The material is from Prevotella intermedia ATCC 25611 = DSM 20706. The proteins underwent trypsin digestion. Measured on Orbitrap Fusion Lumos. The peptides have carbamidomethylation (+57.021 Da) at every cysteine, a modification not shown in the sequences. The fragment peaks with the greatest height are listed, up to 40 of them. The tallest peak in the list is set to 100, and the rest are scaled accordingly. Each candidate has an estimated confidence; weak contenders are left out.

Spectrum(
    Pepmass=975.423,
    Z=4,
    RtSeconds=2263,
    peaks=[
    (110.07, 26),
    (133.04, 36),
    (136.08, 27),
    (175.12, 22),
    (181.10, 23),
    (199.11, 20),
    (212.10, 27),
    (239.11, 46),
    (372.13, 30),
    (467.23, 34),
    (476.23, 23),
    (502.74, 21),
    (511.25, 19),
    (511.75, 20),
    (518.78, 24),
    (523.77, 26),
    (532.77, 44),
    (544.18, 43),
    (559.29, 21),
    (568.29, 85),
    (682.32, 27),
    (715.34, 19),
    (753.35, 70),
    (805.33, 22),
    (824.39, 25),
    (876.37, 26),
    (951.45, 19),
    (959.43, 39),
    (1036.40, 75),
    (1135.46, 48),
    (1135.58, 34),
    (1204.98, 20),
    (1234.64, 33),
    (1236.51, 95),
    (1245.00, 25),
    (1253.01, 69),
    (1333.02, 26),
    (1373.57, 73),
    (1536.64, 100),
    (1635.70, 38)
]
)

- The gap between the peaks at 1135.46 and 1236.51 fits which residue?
  Measured gap 101.05 versus residue mass 101.05: a match to threonine (T).

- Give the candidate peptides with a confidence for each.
  THDKAEAPTLAVCPNCGDYYVYHTVCASCGYYR
Match confidence: very high

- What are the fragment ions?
  y12 1536.64
y10 1236.51
b11++ 568.29
y8 1036.40
y11 1373.57
b7 753.35
y20++ 1253.01
y9 1135.46
b2 239.11
b10++ 532.77
internal CGYY 544.18
y13 1635.70
Imm-C(cam) 133.04
b9-H2O++ 467.23
b11 1135.58
b12 1234.64
internal CPN 372.13
b6 682.32
Imm-Y 136.08
internal PN 212.10
Imm-H 110.07
y7 876.37
y21++ 1333.02
b10-H2O++ 523.77
b9++ 476.23
internal PT-H2O 181.10
y1 175.12
y6 805.33
b11-H2O++ 559.29
internal PT 199.11
b9 951.45

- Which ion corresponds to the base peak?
  The peak at m/z 1536.64 belongs to y12, i.e. the last 12 residues (YHTVCASCGYYR), charge 1+.

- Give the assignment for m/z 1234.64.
  It is b12 at m/z 1234.64: the first 12 residues (THDKAEAPTLAV), charge 1+.

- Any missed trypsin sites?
  1 in total, after K4.

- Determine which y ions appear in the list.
  y1, y6, y7, y8, y9, y10, y11, y12, y13, y20 and y21.